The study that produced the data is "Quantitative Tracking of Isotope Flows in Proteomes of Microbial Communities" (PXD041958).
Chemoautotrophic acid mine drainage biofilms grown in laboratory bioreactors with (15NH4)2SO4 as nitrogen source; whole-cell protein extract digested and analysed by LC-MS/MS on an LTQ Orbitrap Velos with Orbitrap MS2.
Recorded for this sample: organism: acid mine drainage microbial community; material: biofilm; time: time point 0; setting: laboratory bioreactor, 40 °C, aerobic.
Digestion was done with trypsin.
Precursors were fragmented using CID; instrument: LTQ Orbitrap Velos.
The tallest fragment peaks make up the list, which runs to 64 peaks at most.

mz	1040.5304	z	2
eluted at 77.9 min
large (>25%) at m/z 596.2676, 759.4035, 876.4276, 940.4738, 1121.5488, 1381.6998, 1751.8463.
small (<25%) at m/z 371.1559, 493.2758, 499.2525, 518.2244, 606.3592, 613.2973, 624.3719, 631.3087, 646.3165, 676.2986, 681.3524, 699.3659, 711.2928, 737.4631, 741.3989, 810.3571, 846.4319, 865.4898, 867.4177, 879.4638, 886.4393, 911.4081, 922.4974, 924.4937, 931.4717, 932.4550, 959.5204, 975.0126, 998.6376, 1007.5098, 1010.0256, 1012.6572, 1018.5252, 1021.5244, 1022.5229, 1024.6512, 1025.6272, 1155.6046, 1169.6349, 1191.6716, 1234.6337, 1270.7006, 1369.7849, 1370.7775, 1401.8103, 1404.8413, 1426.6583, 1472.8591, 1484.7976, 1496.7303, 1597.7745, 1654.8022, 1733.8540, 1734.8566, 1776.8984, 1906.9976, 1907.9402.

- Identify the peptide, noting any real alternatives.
  TVKPGTDFLPLTVDYQ(+0.98)ER, 0.98

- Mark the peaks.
  * 371.1559 = int PGTD
* 518.2244 = int PGTDF
* 596.2676 = y4
* 631.3087 = int PGTDFL
* 681.3524 = b7-H2O
* 699.3659 = b7
* 711.2928 = y5
* 810.3571 = y6
* 846.4319 = b8
* 867.4177 = y15-H2O++
* 876.4276 = y15++
* 911.4081 = y7
* 931.4717 = y16-H2O++
* 940.4738 = y16++
* 959.5204 = b9
* 1121.5488 = y9
* 1234.6337 = y10
* 1270.7006 = b12
* 1369.7849 = b13
* 1370.7775 = b13 isotope
* 1381.6998 = y11
* 1484.7976 = b14
* 1496.7303 = y12
* 1597.7745 = y13
* 1654.8022 = y14
* 1751.8463 = y15
* 1776.8984 = b16